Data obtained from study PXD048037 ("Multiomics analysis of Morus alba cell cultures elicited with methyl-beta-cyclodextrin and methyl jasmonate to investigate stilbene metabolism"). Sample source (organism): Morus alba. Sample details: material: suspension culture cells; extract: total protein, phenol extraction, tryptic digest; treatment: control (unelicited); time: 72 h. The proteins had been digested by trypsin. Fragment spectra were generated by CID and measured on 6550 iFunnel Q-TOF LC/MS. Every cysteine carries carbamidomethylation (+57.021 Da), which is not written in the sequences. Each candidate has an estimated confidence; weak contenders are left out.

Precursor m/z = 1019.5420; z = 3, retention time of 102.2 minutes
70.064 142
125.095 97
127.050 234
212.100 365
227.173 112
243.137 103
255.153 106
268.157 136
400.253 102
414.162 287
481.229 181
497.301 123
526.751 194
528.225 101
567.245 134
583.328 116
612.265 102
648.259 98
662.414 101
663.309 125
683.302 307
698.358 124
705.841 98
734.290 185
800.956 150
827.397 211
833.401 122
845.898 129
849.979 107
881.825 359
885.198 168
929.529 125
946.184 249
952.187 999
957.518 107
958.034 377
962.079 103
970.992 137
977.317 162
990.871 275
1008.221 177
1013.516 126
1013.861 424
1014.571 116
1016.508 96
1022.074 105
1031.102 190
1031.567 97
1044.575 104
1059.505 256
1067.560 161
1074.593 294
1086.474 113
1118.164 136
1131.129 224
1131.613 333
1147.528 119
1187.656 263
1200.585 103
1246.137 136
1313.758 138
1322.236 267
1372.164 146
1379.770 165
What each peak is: 70.064 = imm(P) | 414.162 = b4 | 612.265 = b6 | 683.302 = b7 | 849.979 = y16 2+ | 952.187 = y28 3+ | 957.518 = y19 2+ | 1013.861 = p-NH3 3+ | 1022.074 = y20-H2O 2+ | 1074.593 = y21 2+ | 1131.129 = y22 2+ | 1187.656 = y23 2+ | 1200.585 = b12 | 1322.236 = y26 2+
Peptide call: SDPNPTALLSFGGTVLNVRPSPVVAAFSSR
Match confidence: 90%
Modified residues: none; Molecular formula: C136H218N38O42; Theoretical neutral mass: 3055.6091 Da; Mass error: -1.6 ppm; From protein: Subtilisin-like protease (L484_027403, W9R6D5); Order not fixed by the main ion series: S1-D2, P3-N4, P5-T6, S10-F11, G13-T14, V15-R30